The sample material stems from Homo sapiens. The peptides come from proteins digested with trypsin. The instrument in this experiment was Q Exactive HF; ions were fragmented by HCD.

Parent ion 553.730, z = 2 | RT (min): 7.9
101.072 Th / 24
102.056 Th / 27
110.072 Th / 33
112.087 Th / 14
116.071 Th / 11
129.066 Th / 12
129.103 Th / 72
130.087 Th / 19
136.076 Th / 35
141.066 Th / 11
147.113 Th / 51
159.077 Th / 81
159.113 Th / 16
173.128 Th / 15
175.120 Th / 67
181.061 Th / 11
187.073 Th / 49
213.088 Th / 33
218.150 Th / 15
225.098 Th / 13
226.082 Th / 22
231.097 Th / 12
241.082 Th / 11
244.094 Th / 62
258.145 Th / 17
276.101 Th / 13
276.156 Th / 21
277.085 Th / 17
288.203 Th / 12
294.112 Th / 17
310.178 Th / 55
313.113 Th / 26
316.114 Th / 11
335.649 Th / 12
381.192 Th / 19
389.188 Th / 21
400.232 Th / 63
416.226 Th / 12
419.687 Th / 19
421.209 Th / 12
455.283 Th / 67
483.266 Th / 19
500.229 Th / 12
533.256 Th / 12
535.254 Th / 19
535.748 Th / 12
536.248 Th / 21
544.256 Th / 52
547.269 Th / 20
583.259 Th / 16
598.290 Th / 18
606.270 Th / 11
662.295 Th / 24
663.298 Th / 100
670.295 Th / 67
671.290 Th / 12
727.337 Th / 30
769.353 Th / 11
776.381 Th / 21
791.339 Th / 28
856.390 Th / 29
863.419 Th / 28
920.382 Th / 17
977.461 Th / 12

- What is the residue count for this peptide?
  9 residues.

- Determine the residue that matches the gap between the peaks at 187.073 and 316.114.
  The spacing comes out at 129.041. That corresponds to glutamate (E), residue mass 129.043.

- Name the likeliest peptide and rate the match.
  DAEEDM[+15.9949]PQR (0.99)

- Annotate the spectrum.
  101.07 = immonium Q, 102.06 = immonium E, 112.09 = immonium R-NH3, 159.08 = a(2), 175.12 = y(1), 187.07 = b(2), 316.11 = b(3), 400.23 = y(3), 547.27 = y(4), 662.30 = y(5), 727.34 = y(6)-CH4SO, 791.34 = y(6), 920.38 = y(7)

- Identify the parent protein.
  Mediator of DNA damage checkpoint protein 1 (MDC1, Q14676), residues 430 to 438.